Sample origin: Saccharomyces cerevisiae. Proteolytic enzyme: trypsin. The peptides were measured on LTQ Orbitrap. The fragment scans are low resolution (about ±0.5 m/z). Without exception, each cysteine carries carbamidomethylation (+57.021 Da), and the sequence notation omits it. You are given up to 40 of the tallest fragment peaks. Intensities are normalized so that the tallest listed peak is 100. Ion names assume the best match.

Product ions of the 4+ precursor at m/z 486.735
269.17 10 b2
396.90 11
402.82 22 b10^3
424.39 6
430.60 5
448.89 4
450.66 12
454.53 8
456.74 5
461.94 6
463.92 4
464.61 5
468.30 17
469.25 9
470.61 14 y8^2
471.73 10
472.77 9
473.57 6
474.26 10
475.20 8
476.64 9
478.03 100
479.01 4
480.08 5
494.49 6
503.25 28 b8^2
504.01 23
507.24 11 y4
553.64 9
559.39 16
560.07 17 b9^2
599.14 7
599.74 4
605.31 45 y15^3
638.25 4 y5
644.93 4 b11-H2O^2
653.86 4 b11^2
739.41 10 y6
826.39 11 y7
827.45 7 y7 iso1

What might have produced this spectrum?
MHLQDKDHISTMCLSK
Probability correct: 99%

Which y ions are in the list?
y4, y5, y6, y7, y8 and y15.

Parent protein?
Translation initiation factor eIF2B subunit epsilon (GCD6, P32501), residues 155 to 170.